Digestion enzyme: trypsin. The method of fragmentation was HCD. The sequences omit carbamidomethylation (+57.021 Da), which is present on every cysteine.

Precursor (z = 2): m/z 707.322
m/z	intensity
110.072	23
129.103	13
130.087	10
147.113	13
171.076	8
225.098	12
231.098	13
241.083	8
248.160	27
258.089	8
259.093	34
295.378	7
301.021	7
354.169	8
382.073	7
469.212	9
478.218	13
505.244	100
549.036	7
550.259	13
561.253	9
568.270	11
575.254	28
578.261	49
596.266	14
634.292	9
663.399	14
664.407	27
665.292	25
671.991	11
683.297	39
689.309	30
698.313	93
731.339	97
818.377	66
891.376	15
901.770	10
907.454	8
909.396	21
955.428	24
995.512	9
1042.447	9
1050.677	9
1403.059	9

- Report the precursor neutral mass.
  The m/z less the proton mass (1.00728), all multiplied by 2, is 1412.629 Da.

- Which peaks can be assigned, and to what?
  147.113 -> y1 +K; 248.160 -> y2 +T; 505.244 -> y4 +PC; 634.292 -> y5 +E; 731.339 -> y6 +P; 818.377 -> y7 +S; 955.428 -> y8 +H; 478.218 -> y8(2+); 259.093 -> b2 +EE; 596.266 -> b5 +LSH; 683.297 -> b6 +S; 909.396 -> b8 +PE; 129.103 -> y1-H2O; 130.087 -> y1-NH3; 469.212 -> y8-H2O(2+); 241.083 -> b2-H2O; 354.169 -> b3-H2O; 578.261 -> b5-H2O; 665.292 -> b6-H2O; 891.376 -> b8-H2O; 231.098 -> a2; 568.270 -> a5; 698.313 -> p-H2O(2+); 225.098 -> internal SH; 258.089 -> internal PC; 110.072 -> imm(H)

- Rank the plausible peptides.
    EELSHSPEPCTK [0.99]

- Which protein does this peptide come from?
  Lysine-specific demethylase 5C (KDM5C, P41229), residues 296 to 307.

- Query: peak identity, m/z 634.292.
  Ion y5 is the peak at m/z 634.292: the last 5 residues (EPCTK), charge 1+.

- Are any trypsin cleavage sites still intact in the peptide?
  None.